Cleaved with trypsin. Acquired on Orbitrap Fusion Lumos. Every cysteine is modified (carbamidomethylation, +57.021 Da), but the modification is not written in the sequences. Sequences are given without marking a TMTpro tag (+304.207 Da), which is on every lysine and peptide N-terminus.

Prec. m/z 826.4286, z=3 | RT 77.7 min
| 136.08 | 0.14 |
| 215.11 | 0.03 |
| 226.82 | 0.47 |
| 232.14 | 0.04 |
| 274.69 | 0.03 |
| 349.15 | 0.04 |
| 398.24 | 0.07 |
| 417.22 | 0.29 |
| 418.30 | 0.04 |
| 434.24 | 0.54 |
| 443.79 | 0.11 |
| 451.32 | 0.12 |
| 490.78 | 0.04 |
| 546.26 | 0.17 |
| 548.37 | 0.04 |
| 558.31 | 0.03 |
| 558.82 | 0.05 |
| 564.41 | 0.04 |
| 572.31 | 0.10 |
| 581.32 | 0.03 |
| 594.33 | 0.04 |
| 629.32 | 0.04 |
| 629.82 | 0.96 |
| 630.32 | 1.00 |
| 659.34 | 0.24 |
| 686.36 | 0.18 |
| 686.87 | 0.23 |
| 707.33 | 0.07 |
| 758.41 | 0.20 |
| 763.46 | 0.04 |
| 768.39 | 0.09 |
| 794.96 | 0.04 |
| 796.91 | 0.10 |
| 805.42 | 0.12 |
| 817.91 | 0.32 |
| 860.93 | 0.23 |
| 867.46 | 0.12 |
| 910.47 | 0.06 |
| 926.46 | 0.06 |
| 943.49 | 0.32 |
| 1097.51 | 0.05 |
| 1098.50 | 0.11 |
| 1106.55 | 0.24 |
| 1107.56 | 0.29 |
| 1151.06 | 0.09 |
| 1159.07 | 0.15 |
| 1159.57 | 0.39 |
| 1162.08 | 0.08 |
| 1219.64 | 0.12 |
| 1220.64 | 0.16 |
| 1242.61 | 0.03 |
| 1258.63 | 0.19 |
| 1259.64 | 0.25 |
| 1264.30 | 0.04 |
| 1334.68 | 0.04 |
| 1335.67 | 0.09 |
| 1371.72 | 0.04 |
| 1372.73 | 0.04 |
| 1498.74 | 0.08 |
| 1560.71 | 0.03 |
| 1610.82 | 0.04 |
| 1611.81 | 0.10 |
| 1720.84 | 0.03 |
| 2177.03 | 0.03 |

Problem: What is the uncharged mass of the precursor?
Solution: Applying (m/z − 1.00728) × 3 yields 2476.264 Da.

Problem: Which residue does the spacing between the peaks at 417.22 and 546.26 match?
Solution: Observed 129.04, residue mass 129.04, matched to glutamate (E).

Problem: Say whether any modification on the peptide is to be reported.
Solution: No reportable modification.

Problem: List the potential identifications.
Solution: RYGADIYDIYGQVIEGQGR
Certainty: 99%

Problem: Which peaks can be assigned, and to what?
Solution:
* 136.08 = imm Y
* 215.11 = y2-17
* 232.14 = y2
* 349.15 = int(YGQ)
* 417.22 = y4
* 434.24 = b5^2+
* 490.78 = b6^2+
* 546.26 = y5
* 572.31 = b7^2+
* 629.82 = b8^2+
* 630.32 = b8^2+ 13C
* 659.34 = y6
* 686.36 = b9^2+
* 686.87 = b9^2+ 13C
* 758.41 = y7
* 796.91 = y14-18^2+
* 867.46 = b5
* 926.46 = y9-17
* 943.49 = y9
* 1106.55 = y10
* 1107.56 = y10 13C
* 1219.64 = y11
* 1220.64 = y11 13C
* 1258.63 = b8
* 1259.64 = b8 13C
* 1334.68 = y12
* 1371.72 = b9
* 1372.73 = b9 13C
* 1610.82 = y14

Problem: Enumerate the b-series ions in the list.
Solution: b5, b6, b7, b8 and b9.